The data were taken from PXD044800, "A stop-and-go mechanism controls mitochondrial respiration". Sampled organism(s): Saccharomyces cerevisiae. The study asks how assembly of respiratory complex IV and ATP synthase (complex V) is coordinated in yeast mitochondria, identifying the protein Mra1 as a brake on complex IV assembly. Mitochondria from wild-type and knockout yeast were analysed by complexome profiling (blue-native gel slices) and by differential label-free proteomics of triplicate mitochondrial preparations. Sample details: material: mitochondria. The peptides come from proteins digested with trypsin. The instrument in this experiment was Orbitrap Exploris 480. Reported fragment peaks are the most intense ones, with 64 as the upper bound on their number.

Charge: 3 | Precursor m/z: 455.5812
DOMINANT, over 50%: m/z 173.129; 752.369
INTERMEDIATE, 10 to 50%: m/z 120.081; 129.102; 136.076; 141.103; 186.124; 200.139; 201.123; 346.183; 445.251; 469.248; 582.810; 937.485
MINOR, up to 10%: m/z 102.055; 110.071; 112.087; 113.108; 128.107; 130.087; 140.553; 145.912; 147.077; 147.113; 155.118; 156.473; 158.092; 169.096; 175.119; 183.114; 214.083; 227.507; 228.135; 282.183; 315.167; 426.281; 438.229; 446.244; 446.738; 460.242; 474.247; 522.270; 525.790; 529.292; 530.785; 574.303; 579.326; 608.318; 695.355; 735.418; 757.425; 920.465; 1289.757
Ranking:
#1 SINIK[Carbamidomethyl]GSYVGNR (prob. 0.90)
Formula: C58H97N19O19
Mass error: +0.7 ppm
Matched intensity: 73%
Bonds covered: 9 of 11
Source protein: Alcohol dehydrogenase 3, mitochondrial (ADH3, P07246)
Species: Saccharomyces cerevisiae
Observed mass: 1363.722 Da
Fragment ions: y1 at 175.119; y3 at 346.183; y4 at 445.251; y5 at 608.318; y6 at 695.355; y7 at 752.369; y8 at 937.485; y8++ at 469.248; y9++ at 525.790; y10++ at 582.810; b2 at 201.123; b3 at 315.167; b7 at 757.425; y1-NH3 at 158.092; y8-NH3 at 920.465; y8-H2O++ at 460.242; y10-NH3++ at 574.303; b2-H2O at 183.114; a2 at 173.129; internal IN-CO at 200.139; internal IN at 228.135; immonium R-NH3 at 112.087; immonium Y at 136.076